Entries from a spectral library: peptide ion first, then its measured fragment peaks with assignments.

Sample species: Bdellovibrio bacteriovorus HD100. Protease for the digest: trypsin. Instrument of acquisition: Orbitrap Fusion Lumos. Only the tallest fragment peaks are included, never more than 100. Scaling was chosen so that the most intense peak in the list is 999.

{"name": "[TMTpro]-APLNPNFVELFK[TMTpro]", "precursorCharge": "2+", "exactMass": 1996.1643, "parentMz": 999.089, "peaks": [[1840.0627, 71], [1838.0215, 58], [1621.9254, 135, "y11+"], [1411.7902, 73, "y9+"], [1387.7736, 65], [1333.7758, 106], [1297.7456, 309, "y8+"], [1286.7101, 65, "b9+"], [1276.6793, 67], [1124.6434, 99], [1086.6517, 134, "y6+"], [1049.5632, 512], [1048.5621, 466], [1047.5621, 160], [1031.5614, 175], [1022.5869, 186], [1021.5792, 124], [978.5315, 133], [977.5245, 100], [959.5141, 65], [909.5016, 385], [908.5000, 326], [904.5016, 64], [840.5118, 174, "y4+"], [838.4653, 391], [837.4694, 319], [793.4425, 999], [792.4402, 695], [780.4460, 109], [766.4398, 81], [711.4713, 187, "y3+"], [700.4327, 363, "b4+"], [680.3585, 482], [679.3564, 356], [652.3998, 187], [651.4073, 227], [611.3126, 105], [598.3877, 193, "y2+"], [593.3031, 65], [586.3893, 214, "b3+"], [580.3622, 264], [558.3908, 91, "a3+"], [529.8005, 61], [524.7875, 48], [493.2761, 115], [481.2385, 72], [480.2636, 93], [451.3195, 600, "y1+"], [450.3156, 61], [436.2557, 103], [388.2897, 46], [376.2513, 658, "b1+"], [348.2565, 175, "a1+"], [339.2034, 120], [325.1874, 146, "internal PLN"], [312.1917, 139], [305.2142, 192, "intact tag"], [294.1809, 309], [274.1327, 49], [238.1186, 73], [230.1704, 135], [226.8336, 145], [226.8177, 875], [226.1187, 297], [212.1028, 62], [206.8006, 52]]}
Probability correct: 0.99

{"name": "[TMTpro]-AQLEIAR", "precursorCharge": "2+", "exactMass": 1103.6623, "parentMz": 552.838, "peaks": [[1041.3755, 21], [1038.0908, 19], [949.5493, 985], [945.5333, 704], [943.5324, 999], [932.5271, 107], [931.5239, 101], [875.5020, 102], [872.4991, 46], [864.5103, 20], [859.5194, 121, "b5+"], [857.4902, 29], [854.4801, 24], [800.4640, 61], [746.4362, 559, "b4+"], [734.3970, 24], [729.4229, 81, "y6+"], [718.4409, 55, "a4+"], [712.3987, 24, "y6-NH3+"], [707.3847, 19], [705.3744, 36], [698.3901, 20], [692.3539, 41], [635.3315, 29], [623.3673, 65], [617.3940, 219, "b3+"], [617.3330, 17], [607.4207, 25], [601.3659, 61, "y5+"], [589.4038, 21, "a3+"], [576.3270, 32], [560.2995, 18], [558.3171, 23], [508.3413, 42], [504.3098, 230, "b2+"], [491.2778, 46], [488.2859, 35, "y4+"], [451.3206, 59], [450.2576, 19], [442.2334, 18], [420.2414, 58], [376.2522, 111, "b1+"], [373.7218, 40], [371.1915, 48, "internal QLE"], [359.2397, 286, "y3+"], [356.0701, 88], [355.0698, 46], [348.2558, 33, "a1+"], [342.2130, 42, "y3-NH3+"], [305.2147, 85, "intact tag"], [300.0620, 51], [280.6536, 35], [252.6583, 36], [246.1557, 61, "y2+"], [241.1550, 39], [239.0951, 55], [230.1697, 83], [229.1290, 70, "y2-NH3+"], [226.8215, 230], [223.1439, 62], [213.1592, 72]]}
Probability correct: 0.98